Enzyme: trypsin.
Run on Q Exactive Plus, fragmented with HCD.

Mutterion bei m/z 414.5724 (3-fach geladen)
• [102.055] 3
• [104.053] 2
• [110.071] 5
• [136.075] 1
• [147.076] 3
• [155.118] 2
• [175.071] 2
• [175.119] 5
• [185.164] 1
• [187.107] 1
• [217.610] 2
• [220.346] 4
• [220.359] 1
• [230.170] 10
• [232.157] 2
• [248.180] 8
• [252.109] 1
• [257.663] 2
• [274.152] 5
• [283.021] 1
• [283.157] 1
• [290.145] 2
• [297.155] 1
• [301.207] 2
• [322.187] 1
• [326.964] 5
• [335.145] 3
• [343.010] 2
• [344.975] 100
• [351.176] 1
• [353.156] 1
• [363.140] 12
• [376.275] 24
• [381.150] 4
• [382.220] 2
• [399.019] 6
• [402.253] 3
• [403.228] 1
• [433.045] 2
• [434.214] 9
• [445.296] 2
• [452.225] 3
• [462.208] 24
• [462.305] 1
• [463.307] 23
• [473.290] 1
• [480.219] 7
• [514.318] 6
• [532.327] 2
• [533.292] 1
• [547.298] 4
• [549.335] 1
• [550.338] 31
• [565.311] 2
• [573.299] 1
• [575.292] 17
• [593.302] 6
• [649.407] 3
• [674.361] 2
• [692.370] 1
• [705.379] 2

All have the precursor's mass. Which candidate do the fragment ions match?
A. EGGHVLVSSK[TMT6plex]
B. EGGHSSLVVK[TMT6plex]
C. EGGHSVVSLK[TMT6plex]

EGGHVLVSSK[TMT6plex], labeled A. b and y ions matched in the spectrum: 10 for A, 2 for B and 2 for C.

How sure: very strong, 99%
Assignments:
a1 102.055
imm(H) 110.071
internal SS-CO 147.076
internal SS 175.071
internal VS 187.107
whole tag 230.170
y2++ 232.157
internal GGH 252.109
b6++ 297.155
internal GGHV 351.176
a4 353.156
b4-H2O 363.140
y1 376.275
b4 381.150
y2-H2O 445.296
a5 452.225
b5-H2O 462.208
y2 463.307
b5 480.219
y3-H2O 532.327
y3 550.338
a6 565.311
b6-H2O 575.292
b6 593.302
y4 649.407
b7-H2O 674.361
b7 692.370